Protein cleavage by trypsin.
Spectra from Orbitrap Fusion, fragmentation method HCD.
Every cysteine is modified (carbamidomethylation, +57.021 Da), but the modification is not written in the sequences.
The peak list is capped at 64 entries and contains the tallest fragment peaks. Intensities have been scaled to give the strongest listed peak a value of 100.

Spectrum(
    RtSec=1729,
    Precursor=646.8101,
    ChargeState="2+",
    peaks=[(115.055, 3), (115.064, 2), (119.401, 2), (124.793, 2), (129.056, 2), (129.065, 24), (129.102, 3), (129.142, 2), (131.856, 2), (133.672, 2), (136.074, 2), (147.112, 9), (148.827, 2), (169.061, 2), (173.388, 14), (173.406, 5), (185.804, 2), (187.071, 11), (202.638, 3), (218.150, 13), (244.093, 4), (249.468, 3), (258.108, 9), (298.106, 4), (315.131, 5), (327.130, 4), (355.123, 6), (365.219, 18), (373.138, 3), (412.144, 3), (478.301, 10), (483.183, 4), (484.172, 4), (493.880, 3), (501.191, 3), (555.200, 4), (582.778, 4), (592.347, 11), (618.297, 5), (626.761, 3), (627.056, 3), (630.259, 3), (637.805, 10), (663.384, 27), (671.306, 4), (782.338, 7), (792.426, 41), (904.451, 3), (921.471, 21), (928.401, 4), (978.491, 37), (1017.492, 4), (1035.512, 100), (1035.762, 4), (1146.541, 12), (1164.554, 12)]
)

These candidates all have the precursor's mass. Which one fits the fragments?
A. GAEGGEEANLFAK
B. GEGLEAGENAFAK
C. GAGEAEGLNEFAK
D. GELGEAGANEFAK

Answer: A

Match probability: 99%
Fragment annotation: 129.065 b_2, 129.102 y_1-H2O, 147.112 y_1, 169.061 int. EG-H2O, 187.071 int. EG, 218.150 y_2, 244.093 int. EGG, 258.108 b_3, 315.131 b_4, 365.219 y_3, 373.138 int. EGGE, 478.301 y_4, 483.183 b_6-H2O, 501.191 b_6, 582.778 y_11 2+, 592.347 y_5, 618.297 y_12 2+, 637.805 precursor-H2O 2+, 663.384 y_6, 792.426 y_7, 904.451 y_8-NH3, 921.471 y_8, 928.401 b_10, 978.491 y_9, 1017.492 y_10-H2O, 1035.512 y_10, 1146.541 y_11-H2O, 1164.554 y_11